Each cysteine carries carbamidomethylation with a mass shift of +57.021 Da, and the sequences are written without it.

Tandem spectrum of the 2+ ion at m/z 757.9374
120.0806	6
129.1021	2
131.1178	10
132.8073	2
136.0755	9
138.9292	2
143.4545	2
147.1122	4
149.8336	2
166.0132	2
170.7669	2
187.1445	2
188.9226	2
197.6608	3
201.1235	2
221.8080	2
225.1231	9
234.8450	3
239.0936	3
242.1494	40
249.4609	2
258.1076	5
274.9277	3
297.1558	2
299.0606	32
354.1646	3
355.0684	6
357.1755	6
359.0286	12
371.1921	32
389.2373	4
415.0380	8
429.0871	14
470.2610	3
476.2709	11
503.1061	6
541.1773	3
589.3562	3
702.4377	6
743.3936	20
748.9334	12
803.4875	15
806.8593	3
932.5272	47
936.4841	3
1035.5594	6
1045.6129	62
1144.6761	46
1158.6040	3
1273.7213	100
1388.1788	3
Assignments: y1 = 147.1122 | y3 = 389.2373 | y4 = 476.2709 | y5 = 589.3562 | y6 = 702.4377 | y7 = 803.4875 | y8 = 932.5272 | y9 = 1045.6129 | y10 = 1144.6761 | y11 = 1273.7213 | b2 = 242.1494 | b3 = 371.1921 | b4 = 470.2610 | y1-H2O = 129.1021 | b2-NH3 = 225.1231 | b3-NH3 = 354.1646 | precursor-H2O²⁺ = 748.9334 | LS internal = 201.1235 | QE internal = 258.1076 | QEV internal = 357.1755
Shortlist:
- LQEVIETLLSLEK | 99%
Mass error: -0.1 ppm
Matched intensity: 70%
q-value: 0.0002
From protein: 26S proteasome non-ATPase regulatory subunit 12 (PSMD12, O00232)
Position in protein: 40-52
Taxon: Homo sapiens
Neutral mass: 1513.860 Da
Residues whose order the peaks leave open: L1-Q2, L11-E12

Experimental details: Species: Homo sapiens. Conditions of this sample: strain: Jurkat T cells with Raji B cells; material: cell lysate; extract: Strep-Tactin affinity purification of PD-1 complexes. Proteins were subjected to digestion with trypsin. Instrument | Orbitrap Fusion Lumos. Fragment peaks have been charge-reduced to 1+ wherever their charge could be determined.